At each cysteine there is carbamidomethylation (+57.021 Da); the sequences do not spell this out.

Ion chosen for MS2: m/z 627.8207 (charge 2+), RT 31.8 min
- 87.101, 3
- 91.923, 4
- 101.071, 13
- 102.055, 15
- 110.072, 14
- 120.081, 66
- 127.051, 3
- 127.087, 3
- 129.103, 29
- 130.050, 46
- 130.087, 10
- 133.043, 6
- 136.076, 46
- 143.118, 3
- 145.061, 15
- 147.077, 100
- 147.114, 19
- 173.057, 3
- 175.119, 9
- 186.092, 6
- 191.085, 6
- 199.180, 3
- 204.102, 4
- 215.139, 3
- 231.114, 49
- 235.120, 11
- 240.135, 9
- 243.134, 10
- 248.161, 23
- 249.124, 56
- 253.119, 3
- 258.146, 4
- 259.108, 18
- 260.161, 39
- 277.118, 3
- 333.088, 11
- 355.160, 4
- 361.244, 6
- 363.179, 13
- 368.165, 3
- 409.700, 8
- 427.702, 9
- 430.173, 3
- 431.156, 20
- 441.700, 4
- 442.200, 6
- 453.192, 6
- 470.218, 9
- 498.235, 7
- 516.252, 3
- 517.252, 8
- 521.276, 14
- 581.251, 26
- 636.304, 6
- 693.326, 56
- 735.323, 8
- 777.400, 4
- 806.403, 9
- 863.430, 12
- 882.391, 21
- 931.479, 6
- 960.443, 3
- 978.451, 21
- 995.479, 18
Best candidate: M(ox)APHQPGFILQ [0.99]
PTMs: oxidation on M1 | Calculated mass: 1253.6227 Da | Protein match: Vacuolar protein sorting-associated protein 37B (Vps37b, Q8R0J7) | Position in protein: 275-285 | Measured neutral mass: 1253.627 Da | Order not fixed by the main ion series: M1-H4, P6-G7
Peak annotations: 101.071 [immonium Q], 110.072 [immonium H], 120.081 [immonium F], 130.050 [y1-NH3+], 147.077 [y1+], 191.085 [a2+], 235.120 [internal PH], 243.134 [y2-NH3+], 260.161 [y2+], 363.179 [internal PHQ], 368.165 [b7++], 441.700 [b8++], 453.192 [b4+], 517.252 [b5-CH4SO+], 581.251 [b5+], 735.323 [b7+], 882.391 [b8+], 931.479 [b9-CH4SO+], 978.451 [b9-NH3+], 995.479 [b9+]

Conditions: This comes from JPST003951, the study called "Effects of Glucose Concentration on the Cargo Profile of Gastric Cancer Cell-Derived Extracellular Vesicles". The sample originates from Mus musculus. The digestion used trypsin. For these measurements the instrument was Q Exactive.